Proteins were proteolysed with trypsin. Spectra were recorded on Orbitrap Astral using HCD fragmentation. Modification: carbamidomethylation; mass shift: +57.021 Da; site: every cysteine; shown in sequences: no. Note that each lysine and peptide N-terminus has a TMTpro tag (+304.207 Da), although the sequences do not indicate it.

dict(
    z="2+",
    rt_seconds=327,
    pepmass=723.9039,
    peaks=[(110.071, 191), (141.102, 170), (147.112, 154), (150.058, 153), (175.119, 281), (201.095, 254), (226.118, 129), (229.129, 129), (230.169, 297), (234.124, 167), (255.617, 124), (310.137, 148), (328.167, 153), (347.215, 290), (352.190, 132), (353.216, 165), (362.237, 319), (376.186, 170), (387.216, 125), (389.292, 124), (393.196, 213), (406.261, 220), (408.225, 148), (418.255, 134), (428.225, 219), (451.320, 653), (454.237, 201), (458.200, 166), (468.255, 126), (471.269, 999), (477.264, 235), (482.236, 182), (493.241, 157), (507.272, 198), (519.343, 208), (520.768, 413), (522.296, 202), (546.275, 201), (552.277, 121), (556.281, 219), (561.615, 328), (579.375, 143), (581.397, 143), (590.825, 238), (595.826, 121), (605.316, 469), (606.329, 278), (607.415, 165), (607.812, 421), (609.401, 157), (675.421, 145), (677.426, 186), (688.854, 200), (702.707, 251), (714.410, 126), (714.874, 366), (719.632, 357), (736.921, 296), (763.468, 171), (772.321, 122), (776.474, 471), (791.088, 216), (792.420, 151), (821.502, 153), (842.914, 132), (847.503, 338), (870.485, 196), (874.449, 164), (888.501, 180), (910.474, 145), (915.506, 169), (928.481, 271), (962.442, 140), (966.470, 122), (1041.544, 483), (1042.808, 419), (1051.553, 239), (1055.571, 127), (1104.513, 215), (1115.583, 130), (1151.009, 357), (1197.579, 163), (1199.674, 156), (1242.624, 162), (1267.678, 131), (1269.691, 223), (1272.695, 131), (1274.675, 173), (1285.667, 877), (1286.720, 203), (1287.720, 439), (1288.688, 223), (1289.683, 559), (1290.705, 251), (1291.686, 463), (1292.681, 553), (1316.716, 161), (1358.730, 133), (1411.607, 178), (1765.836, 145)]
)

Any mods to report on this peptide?
Negative.

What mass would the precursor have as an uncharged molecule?
1445.793 Da, found by subtracting 1.00728 from the m/z and multiplying the difference by 2.

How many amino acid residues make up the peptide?
Its length is 11 residues.

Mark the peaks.
y1 +R = 175.12; y5 = 471.27; y9 = 928.48; y10 +L = 1041.54; b1 +T = 406.26; b2 +L = 519.34; b4 +WA = 776.47; b5 +A = 847.50; b10 = 1272.70; y2-NH3 = 229.13; y5-NH3 = 454.24; b7-H2O = 1055.57; a3 = 677.43

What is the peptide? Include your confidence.
TLWAAEPGAAR (prob. 99%)

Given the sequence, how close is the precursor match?
Theoretical m/z 723.9049; mass error -1.3 ppm.

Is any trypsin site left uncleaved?
No missed cleavages.

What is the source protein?
Alpha-1-syntrophin (SNTA1, Q13424), residues 432 to 442.